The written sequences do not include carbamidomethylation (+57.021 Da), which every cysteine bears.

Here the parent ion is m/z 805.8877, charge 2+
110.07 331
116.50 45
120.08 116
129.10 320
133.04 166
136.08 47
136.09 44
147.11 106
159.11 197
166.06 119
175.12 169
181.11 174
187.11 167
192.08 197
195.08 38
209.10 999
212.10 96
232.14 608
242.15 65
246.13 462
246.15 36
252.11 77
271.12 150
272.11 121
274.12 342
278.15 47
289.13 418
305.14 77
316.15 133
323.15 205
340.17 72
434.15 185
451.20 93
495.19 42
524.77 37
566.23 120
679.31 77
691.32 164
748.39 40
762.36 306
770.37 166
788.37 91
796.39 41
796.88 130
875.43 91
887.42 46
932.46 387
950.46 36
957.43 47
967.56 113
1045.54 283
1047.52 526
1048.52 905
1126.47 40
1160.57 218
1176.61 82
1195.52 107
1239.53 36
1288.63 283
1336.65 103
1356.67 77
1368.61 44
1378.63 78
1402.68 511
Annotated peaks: 175.12 [y1], 246.15 [y2], 691.32 [y6], 762.36 [y7], 875.43 [y8], 932.46 [y9], 1045.54 [y10], 1160.57 [y11], 1288.63 [y12], 1402.68 [y13], 770.37 [y14++], 209.10 [b2], 323.15 [b3], 451.20 [b4], 566.23 [b5], 679.31 [b6], 305.14 [b3-H2O], 181.11 [a2], 796.88 [parent-H2O++], 242.15 [GLA internal], 246.13 [CL-CO internal], 252.11 [HN internal], 274.12 [CL internal], 495.19 [HNQD internal], 110.07 [Imm-H], 133.04 [Imm-C(cam)]
Leading candidate: AHNQDLGLAGS[Formyl]CLAR, probability 0.85
PTMs: formylation on S11
Chemical formula: C65H107N23O23S
Monoisotopic mass: 1609.7631 Da
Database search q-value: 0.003
Source protein: Collagen alpha-2(IV) chain (COL4A2, P08572)
Residues: 1526-1540
Organism: Homo sapiens
Precursor neutral mass: 1609.761 Da

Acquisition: The sample was obtained from Homo sapiens. Sample conditions: material: tumor tissue; clinical group: adamantinomatous craniopharyngioma. The digesting enzyme was trypsin. Mass spectrometer: Q Exactive Plus. Fragmentation method: HCD.